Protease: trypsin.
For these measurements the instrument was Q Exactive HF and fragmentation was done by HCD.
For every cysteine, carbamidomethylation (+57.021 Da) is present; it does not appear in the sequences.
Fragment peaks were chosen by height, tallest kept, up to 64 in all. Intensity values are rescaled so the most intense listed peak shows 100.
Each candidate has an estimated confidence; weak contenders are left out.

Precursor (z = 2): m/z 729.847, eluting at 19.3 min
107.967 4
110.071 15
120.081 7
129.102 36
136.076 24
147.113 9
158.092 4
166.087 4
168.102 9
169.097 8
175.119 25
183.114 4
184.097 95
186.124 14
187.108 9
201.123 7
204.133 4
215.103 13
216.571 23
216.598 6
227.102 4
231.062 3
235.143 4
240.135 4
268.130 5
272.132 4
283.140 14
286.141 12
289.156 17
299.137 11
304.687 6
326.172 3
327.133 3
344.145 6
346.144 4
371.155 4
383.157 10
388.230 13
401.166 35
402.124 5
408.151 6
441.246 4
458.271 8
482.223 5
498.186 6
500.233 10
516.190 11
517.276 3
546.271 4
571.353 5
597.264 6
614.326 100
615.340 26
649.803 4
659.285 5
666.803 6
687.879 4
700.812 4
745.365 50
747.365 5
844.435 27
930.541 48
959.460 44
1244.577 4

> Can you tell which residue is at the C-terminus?
R, arginine.

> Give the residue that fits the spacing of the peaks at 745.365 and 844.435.
A residue mass of 99.068, that of valine (V), matches the observed gap of 99.070.

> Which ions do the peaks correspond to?
ion	m/z
y1 +R	175.119
y3 +VN	388.230
y4 +E	517.276
y5 +P	614.326
y6 +M	745.365
y7 +V	844.435
y8 +D	959.460
b2 +VD	215.103
b4 +GK[Succinyl]	500.233
y1-NH3	158.092
y2-NH3	272.132
b4-H2O	482.223
a2	187.108
PEV internal	326.172
DVM internal	346.144
DGK[Succinyl] internal	401.166
DGK[Succinyl]D internal	516.190

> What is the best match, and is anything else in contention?
1. VDGK[Succinyl]DVMPEVNR	99%
Probably mixed in: DDNGKPYVLPSVR, 2+, precursor 730.38. Ions: b2 231.062, b4 402.124, y4 458.271, y5 571.353, y8 930.541